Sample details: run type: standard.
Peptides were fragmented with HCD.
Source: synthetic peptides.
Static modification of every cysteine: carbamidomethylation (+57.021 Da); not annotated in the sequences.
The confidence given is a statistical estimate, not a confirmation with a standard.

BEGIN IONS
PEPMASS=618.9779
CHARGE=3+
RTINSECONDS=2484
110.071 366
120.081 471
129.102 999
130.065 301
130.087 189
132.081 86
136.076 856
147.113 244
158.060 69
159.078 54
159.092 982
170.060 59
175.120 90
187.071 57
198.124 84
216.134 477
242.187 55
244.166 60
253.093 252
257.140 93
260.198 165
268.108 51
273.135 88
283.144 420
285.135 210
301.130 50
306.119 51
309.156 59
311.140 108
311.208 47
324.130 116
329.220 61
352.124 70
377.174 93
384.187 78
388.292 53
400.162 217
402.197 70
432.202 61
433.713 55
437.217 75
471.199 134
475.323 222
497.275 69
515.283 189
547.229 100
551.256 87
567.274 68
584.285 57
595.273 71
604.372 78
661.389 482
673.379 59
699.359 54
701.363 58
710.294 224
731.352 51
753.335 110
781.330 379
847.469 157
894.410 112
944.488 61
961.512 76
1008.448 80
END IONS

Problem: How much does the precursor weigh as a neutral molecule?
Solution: By the relation M = (m/z − 1.00728) × 3, M is 1853.912 Da.

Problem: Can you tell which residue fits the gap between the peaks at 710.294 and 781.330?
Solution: The gap is 71.036, which matches alanine (A), residue mass 71.037.

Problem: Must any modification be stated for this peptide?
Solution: None.

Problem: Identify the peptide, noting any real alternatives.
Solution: YFFHDAINWGESKIK (prob. 99%)

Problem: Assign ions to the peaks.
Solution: 147.113 -> y1; 260.198 -> y2; 388.292 -> y3; 475.323 -> y4; 604.372 -> y5; 661.389 -> y6; 847.469 -> y7; 961.512 -> y8; 699.359 -> y12^2+; 311.140 -> b2; 595.273 -> b4; 710.294 -> b5; 781.330 -> b6; 894.410 -> b7; 129.102 -> y1-18; 130.087 -> y1-17; 242.187 -> y2-18; 944.488 -> y8-17; 283.144 -> a2; 567.274 -> a4; 753.335 -> a6; 159.078 -> DA-28 internal; 187.071 -> DA internal; 198.124 -> SK-18 internal; 216.134 -> SK internal; 253.093 -> HD internal; 257.140 -> FH-28 internal; 273.135 -> NW-28 internal; 285.135 -> FH internal; 301.130 -> NW internal; 311.208 -> SKI-18 internal; 324.130 -> HDA internal; 329.220 -> SKI internal; 400.162 -> FHD internal; 402.197 -> GESK internal; 432.202 -> FFH internal; 437.217 -> HDAI internal; 471.199 -> FHDA internal; 547.229 -> FFHD internal; 110.071 -> imm(H); 120.081 -> imm(F); 136.076 -> imm(Y); 159.092 -> imm(W)

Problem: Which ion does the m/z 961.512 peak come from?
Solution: The ion at m/z 961.512 is y8, corresponding to the last 8 residues (NWGESKIK), charge 1+.